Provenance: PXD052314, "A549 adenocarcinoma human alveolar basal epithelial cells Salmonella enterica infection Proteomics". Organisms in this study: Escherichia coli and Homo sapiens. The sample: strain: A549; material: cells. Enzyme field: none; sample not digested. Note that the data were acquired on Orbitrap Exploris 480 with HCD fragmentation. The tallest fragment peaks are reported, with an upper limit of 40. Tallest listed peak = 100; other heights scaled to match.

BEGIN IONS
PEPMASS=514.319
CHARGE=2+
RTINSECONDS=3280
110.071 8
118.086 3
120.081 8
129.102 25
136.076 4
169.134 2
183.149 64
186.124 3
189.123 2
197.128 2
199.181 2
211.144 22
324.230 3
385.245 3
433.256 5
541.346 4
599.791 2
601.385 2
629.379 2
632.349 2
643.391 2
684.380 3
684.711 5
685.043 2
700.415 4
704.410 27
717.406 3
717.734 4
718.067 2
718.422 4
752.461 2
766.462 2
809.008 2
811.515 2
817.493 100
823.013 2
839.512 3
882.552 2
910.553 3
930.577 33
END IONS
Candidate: PILYRPVAV
Confidence: 99%
Other candidates: none
PTMs: none | Calculated monoisotopic mass: 1026.6226 Da | Bonds covered: 7 of 8 | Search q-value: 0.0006 | Source protein: Pyruvate kinase PKM (PKM, P14618) | Observed mass: 1026.623 Da | Order taken from the database: P6-V7
Marked peaks: y1 118.086; y2 189.123; y4 385.245; y5 541.346; y6 704.410; y7 817.493; y8 930.577; b2 211.144; b3 324.230; b5 643.391; b7 839.512; b8 910.553; a2 183.149; a7 811.515; a8 882.552; int PV-CO 169.134; int PV 197.128; int LYR 433.256; imm Y 136.076